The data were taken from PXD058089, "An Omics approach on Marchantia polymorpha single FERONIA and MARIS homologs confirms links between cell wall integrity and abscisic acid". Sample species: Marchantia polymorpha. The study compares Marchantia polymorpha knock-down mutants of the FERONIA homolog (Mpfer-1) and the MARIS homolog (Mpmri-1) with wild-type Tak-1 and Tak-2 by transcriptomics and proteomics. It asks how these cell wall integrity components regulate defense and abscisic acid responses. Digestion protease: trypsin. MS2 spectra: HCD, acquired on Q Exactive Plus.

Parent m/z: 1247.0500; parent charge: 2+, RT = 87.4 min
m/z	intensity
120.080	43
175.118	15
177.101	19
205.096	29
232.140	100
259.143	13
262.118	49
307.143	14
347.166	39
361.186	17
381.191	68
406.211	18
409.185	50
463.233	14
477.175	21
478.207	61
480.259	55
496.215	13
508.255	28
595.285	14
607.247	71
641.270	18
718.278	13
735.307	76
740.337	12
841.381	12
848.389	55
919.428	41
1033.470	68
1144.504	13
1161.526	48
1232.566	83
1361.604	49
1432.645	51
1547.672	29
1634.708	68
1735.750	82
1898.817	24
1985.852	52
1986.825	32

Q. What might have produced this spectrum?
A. GFGFVSYTSDAEAQNALQEMDGR (confidence 0.99)

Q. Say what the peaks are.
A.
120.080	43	imm. F
175.118	15	y(1)
177.101	19	a(2)
205.096	29	b(2)
232.140	100	y(2)
259.143	13	?
262.118	49	b(3)
307.143	14	?
347.166	39	y(3)
361.186	17	?
381.191	68	a(4)
406.211	18	?
409.185	50	b(4)
463.233	14	?
477.175	21	?
478.207	61	y(4)
480.259	55	a(5)
496.215	13	?
508.255	28	b(5)
595.285	14	b(6)
607.247	71	y(5)
641.270	18	?
718.278	13	y(6)-NH3
735.307	76	y(6)
740.337	12	b(7)-H2O
841.381	12	b(8)-H2O
848.389	55	y(7)
919.428	41	y(8)
1033.470	68	y(9)
1144.504	13	y(10)-NH3
1161.526	48	y(10)
1232.566	83	y(11)
1361.604	49	y(12)
1432.645	51	y(13)
1547.672	29	y(14)
1634.708	68	y(15)
1735.750	82	y(16)
1898.817	24	y(17)
1985.852	52	y(18)
1986.825	32	?

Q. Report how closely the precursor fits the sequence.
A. Error in ppm: -2.4 (calculated m/z 1247.0530).

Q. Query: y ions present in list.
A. y1, y2, y3, y4, y5, y6, y7, y8, y9, y10, y11, y12, y13, y14, y15, y16, y17 and y18.